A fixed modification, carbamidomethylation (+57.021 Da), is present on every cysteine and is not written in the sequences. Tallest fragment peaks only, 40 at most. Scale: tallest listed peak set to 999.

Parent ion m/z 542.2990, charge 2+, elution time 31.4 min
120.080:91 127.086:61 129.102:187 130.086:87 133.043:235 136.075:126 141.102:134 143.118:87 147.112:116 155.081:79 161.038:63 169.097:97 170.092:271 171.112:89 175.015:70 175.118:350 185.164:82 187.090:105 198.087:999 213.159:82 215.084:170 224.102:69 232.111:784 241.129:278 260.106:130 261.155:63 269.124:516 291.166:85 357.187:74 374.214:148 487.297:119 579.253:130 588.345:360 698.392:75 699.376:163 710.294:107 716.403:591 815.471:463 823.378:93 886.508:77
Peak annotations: 175.12 (y1+); 374.21 (y3+); 487.30 (y4+); 588.35 (y5+); 716.40 (y6+); 815.47 (y7+); 886.51 (y8+); 198.09 (b2+); 269.12 (b3+); 357.19 (y3-NH3+); 698.39 (y6-H2O+); 699.38 (y6-NH3+); 170.09 (a2+); 241.13 (a3+); 143.12 (internal AV-CO); 171.11 (internal AV)
Best match: (+26.02)-NGAVQTIAQR, fairly confident, 85%; none of these, doubtful, 15%
Monoisotopic mass: 1082.5833 Da
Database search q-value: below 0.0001
From protein: Small ribosomal subunit protein uS5m (MRPS5, P82675)
Residues: 151-160
Taxon: Homo sapiens
Order taken from the database: N1-G2, A8-Q9

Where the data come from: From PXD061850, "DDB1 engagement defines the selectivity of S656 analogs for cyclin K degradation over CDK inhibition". The sample was taken from Homo sapiens. Recorded for this sample: strain: OCI-AML5; material: cells. Digestion protease: trypsin. Setup: Q Exactive HF, HCD.